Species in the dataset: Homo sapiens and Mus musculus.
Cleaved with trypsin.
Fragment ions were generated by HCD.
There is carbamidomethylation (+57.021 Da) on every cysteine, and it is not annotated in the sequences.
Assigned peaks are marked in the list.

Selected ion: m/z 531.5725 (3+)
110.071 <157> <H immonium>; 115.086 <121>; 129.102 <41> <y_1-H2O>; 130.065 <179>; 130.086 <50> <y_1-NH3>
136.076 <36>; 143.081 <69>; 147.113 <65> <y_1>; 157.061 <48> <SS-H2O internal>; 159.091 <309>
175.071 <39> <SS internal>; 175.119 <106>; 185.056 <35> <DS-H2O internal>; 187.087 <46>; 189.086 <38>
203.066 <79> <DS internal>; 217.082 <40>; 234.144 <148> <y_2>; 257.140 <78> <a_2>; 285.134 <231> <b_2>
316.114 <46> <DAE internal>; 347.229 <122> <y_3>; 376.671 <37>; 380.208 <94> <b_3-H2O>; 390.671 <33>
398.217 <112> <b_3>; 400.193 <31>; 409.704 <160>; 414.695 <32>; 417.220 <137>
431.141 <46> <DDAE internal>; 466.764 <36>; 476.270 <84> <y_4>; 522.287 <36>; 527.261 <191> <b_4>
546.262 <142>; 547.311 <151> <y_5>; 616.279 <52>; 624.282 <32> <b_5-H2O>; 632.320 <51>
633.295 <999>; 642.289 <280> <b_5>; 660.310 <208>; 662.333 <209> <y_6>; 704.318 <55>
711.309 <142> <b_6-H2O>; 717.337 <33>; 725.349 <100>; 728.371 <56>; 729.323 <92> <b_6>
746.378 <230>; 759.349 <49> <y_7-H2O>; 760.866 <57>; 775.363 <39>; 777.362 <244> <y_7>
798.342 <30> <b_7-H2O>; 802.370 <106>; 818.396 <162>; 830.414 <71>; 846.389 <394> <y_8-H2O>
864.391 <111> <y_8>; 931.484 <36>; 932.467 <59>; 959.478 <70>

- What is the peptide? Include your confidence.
  - HFLEDSSDDAELSK [firm]

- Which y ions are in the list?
  y1, y2, y3, y4, y5, y6, y7 and y8.

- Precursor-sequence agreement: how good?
  From the calculated m/z, 531.5740, an error of -2.8 ppm follows.